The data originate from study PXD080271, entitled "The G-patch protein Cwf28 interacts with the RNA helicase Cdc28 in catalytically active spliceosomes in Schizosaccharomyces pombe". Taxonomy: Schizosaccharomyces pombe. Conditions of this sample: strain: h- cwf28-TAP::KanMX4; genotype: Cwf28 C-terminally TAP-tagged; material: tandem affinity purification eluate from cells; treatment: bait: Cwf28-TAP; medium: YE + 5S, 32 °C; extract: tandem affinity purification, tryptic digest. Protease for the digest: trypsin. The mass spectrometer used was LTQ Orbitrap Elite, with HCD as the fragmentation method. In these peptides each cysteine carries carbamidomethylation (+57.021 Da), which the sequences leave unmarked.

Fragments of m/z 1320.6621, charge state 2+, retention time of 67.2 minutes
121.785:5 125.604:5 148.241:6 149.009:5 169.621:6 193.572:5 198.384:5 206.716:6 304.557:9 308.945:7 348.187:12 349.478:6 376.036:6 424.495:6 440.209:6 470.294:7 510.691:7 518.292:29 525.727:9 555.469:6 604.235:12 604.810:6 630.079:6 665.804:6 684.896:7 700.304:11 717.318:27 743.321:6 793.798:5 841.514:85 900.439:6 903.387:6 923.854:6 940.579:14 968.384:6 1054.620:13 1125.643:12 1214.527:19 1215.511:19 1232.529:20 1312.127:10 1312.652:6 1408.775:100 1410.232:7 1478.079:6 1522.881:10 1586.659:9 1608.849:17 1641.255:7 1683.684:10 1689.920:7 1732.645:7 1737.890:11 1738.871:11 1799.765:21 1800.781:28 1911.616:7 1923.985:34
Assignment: LCDTNIGEESLPDAANVPLLGLSNK
Certainty: 0.90
Other candidates: n/a
Modified residues: only the fixed ones; Formula: C112H186N30O41S; Calculated monoisotopic mass: 2639.3112 Da; Error: -0.6 ppm; Backbone bonds with an ion: 10 of 24; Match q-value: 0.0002; Neutral mass: 2639.310 Da; Order taken from the database: L1-N5, G7-E8, E9-L11, P12-A14, P18-L20, G21-L22, S23-K25
Peak labels: y3 = 348.187, y5 = 518.292, b5 = 604.235, b6-17 = 700.304, b6 = 717.318, y8 = 841.514, b8 = 903.387, y9 = 940.579, y10 = 1054.620, y11 = 1125.643, b11-18 = 1214.527, b11-17 = 1215.511, b11 = 1232.529, precursor-17(2+) = 1312.127, y14 = 1408.775, b16-17 = 1683.684, y19 = 1923.985